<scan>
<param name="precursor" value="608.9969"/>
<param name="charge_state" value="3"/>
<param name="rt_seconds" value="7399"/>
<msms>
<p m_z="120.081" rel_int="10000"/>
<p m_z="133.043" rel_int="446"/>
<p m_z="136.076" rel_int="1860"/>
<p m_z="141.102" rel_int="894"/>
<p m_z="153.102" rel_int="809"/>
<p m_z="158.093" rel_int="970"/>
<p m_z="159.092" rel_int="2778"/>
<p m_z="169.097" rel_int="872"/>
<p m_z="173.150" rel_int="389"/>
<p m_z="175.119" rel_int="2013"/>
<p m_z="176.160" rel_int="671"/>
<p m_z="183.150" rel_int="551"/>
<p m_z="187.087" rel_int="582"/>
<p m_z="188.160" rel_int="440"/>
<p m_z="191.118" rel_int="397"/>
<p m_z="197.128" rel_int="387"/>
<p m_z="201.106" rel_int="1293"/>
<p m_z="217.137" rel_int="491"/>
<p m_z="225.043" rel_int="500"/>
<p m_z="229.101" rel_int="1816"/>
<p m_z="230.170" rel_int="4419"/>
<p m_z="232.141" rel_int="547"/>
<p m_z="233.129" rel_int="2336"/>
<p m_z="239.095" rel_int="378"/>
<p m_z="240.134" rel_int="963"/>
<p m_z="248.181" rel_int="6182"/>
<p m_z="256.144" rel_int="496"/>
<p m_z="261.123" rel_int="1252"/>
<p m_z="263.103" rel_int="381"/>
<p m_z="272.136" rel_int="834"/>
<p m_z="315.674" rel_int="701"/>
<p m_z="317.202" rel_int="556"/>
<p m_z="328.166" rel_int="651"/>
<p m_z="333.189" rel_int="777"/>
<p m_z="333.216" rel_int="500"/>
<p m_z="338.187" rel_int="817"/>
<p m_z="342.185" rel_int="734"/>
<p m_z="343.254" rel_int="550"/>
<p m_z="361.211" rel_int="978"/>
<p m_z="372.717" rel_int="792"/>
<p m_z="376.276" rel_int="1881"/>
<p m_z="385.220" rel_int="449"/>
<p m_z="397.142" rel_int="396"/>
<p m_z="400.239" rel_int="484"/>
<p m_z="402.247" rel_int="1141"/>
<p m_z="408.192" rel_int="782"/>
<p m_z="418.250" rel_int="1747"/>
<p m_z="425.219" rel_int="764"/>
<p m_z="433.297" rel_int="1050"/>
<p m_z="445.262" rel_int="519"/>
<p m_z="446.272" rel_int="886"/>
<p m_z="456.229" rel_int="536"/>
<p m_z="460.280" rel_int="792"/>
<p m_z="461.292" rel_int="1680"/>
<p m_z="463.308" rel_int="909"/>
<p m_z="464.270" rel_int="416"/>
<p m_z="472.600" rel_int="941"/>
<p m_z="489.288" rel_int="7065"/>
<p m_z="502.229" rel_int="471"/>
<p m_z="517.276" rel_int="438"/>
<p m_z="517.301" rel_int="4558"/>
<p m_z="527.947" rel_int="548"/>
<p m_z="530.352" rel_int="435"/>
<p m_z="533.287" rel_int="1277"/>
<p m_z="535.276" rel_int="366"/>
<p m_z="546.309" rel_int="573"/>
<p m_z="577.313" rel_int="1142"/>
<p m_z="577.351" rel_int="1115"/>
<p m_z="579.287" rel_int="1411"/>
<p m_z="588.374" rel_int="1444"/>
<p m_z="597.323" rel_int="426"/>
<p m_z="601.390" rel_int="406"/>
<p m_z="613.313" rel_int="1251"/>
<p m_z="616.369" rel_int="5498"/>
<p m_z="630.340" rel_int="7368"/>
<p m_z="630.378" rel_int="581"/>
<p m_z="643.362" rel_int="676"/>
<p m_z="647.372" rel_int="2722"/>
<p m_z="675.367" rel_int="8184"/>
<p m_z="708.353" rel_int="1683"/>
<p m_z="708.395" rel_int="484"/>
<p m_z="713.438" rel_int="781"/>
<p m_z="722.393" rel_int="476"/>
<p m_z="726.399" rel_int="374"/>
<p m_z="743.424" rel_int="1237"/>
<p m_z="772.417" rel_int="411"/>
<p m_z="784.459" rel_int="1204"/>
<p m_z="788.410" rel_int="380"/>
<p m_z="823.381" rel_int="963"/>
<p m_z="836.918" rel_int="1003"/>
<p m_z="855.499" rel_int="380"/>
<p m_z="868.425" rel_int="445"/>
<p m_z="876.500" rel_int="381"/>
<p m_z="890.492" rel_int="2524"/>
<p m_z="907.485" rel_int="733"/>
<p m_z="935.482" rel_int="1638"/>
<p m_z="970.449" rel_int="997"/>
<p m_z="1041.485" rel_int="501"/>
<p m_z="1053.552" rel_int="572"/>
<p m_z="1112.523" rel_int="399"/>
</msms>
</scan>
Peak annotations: 175.119 [y1], 402.247 [y3], 533.287 [y4], 630.340 [y5], 315.674 [y5^2], 743.424 [y6], 890.492 [y7], 1053.552 [y8], 317.202 [b1], 418.250 [b2], 489.288 [b3], 675.367 [b4], 772.417 [b5], 935.482 [b6], 158.093 [y1-NH3], 272.136 [y2-NH3], 385.220 [y3-NH3], 613.313 [y5-NH3], 726.399 [y6-NH3], 400.239 [b2-H2O], 461.292 [a3], 647.372 [a4], 907.485 [a6], 201.106 [PM-CO internal], 229.101 [PM internal], 233.129 [PY-CO internal], 261.123 [PY internal], 342.185 [LPM internal], 408.192 [PYF internal], 456.229 [PMLN internal], 120.081 [immonium F], 136.076 [immonium Y], 159.092 [immonium W], 230.170 [whole tag]
Proposed peptide: (tmt)-STAWPYFLPMLNR
Confidence: very high, 99%
Molecular formula: C84[13C]4H130N19[15N]O20S | Theoretical neutral mass: 1823.9596 Da | Precursor mass error: +5.1 ppm | Matched intensity: 55% | Bond coverage: 11 of 12 | Neutral mass: 1823.969 Da | Residues the ladder does not order: L11-N12

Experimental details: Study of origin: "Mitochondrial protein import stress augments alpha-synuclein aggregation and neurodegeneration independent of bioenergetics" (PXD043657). Sample organism: Mus musculus. Enzymatic digestion was performed using trypsin. Acquired on Orbitrap Fusion Lumos.